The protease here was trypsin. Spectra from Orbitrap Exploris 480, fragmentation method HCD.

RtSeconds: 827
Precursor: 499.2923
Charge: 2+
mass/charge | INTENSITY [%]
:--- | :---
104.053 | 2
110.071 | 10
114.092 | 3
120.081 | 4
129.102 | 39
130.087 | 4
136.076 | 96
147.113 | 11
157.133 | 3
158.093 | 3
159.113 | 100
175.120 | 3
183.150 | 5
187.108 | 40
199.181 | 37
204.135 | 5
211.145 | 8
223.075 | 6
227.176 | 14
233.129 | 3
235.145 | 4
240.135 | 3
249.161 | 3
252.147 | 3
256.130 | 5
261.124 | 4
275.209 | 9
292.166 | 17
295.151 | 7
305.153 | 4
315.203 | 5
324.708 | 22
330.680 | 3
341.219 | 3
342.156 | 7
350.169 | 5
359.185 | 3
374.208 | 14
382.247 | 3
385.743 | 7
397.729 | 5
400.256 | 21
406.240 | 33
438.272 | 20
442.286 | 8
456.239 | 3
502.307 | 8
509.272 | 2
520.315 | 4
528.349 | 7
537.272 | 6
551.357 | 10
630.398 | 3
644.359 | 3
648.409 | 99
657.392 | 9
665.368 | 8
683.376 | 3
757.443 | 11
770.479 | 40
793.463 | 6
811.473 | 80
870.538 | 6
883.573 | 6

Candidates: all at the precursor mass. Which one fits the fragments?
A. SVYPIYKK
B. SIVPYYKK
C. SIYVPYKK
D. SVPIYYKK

SVYPIYKK, candidate A.

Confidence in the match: very strong
Peaks accounted for:
| m/z | ion |
|---|---|
| 129.102 | y1-H2O+ |
| 130.087 | y1-NH3+ |
| 136.076 | immonium Y |
| 147.113 | y1+ |
| 159.113 | a2+ |
| 183.150 | internal-PI-CO |
| 187.108 | b2+ |
| 211.145 | internal-PI |
| 233.129 | internal-YP-CO |
| 261.124 | internal-YP |
| 275.209 | y2+ |
| 292.166 | internal-YK |
| 324.708 | y5++ |
| 350.169 | b3+ |
| 374.208 | internal-YPI |
| 397.729 | y6-NH3++ |
| 406.240 | y6++ |
| 438.272 | y3+ |
| 502.307 | internal-PIYK |
| 537.272 | internal-YPIY |
| 551.357 | y4+ |
| 648.409 | y5+ |
| 811.473 | y6+ |
Further peaks fit a co-eluting peptide: IILEKPVGK, charge 2, m/z 498.83; its peaks: y2+ 204.135, b2+ 227.176, y4+ 400.256, y5+ 528.349, y6+ 657.392, y7+ 770.479